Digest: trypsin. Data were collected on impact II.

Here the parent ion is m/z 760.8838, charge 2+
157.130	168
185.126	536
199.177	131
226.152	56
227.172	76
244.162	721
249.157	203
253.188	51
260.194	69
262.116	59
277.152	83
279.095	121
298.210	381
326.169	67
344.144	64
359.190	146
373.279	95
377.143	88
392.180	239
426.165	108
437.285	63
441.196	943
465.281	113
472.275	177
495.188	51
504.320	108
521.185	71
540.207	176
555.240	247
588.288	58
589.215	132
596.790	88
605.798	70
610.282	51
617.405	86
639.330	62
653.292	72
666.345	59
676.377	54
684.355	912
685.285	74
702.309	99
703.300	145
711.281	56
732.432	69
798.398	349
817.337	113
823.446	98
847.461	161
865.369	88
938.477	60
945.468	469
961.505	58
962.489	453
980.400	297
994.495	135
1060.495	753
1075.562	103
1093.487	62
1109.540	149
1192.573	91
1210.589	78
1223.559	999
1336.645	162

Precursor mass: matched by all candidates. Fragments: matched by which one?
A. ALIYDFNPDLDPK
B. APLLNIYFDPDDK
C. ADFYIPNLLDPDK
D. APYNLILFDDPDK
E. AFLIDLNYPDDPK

Candidate A.

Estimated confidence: confident
Assigned peaks: 244.162 -> y2+, 359.190 -> y3+, 472.275 -> y4+, 684.355 -> y6+, 798.398 -> y7+, 945.468 -> y8+, 1060.495 -> y9+, 1223.559 -> y10+, 1336.645 -> y11+, 185.126 -> b2+, 298.210 -> b3+, 666.345 -> y6-H2O+, 157.130 -> a2+, 277.152 -> IY internal, 279.095 -> YD internal, 326.169 -> PDL internal, 344.144 -> DLD internal, 377.143 -> DFN internal, 392.180 -> IYD internal, 426.165 -> YDF internal, 441.196 -> PDLD internal, 540.207 -> YDFN internal